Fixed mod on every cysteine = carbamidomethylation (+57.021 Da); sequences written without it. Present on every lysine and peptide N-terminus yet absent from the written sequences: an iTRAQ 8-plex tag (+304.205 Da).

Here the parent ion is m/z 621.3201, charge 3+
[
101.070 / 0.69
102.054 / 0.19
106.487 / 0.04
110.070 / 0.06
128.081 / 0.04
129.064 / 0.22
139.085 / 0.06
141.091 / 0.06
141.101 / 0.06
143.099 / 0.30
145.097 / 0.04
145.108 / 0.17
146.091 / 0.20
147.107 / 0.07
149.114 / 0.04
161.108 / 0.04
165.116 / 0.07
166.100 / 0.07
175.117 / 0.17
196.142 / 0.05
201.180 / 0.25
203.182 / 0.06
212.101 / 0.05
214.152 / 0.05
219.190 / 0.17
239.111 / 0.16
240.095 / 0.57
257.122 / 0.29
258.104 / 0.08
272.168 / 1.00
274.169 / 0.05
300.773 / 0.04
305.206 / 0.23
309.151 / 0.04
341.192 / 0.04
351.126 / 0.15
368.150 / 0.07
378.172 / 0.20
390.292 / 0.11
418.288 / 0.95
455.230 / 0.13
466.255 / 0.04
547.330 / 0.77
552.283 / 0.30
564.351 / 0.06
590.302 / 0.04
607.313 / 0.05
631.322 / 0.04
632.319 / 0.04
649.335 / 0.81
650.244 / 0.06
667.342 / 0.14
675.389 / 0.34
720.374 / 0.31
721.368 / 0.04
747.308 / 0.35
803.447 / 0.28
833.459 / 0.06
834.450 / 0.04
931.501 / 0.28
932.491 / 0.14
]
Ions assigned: {"272.168": "y2", "418.288": "b1", "649.335": "y6-98", "547.330": "b2", "101.070": "immonium Q", "240.095": "internal EQ-18", "747.308": "y6", "675.389": "b3", "720.374": "y7-98", "552.283": "y5-98", "257.122": "internal QQ", "931.501": "b5", "803.447": "b4", "102.054": "immonium E", "175.117": "y1", "455.230": "y4-98", "390.292": "a1", "258.104": "internal EQ", "833.459": "y8-98", "212.101": "internal PN", "309.151": "internal PPN", "341.192": "y3-98"}
First choice: LEQQQLAPPNS[Phospho]PR
Estimated confidence: 99%
Alternatives: none
Precursor error: -0.9 ppm; Backbone bonds with an ion: 8 of 12; Protein match: LD28380p (anon-WO0140519.52, Q8SWW4); Residues: 1146-1158; Observed mass: 1860.938 Da; Stretches of unproven order: L6-A7, P8-S11

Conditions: The sample comes from Drosophila melanogaster. The sample was digested using trypsin. The measurements used Q Exactive HF as the mass spectrometer and HCD for fragmentation.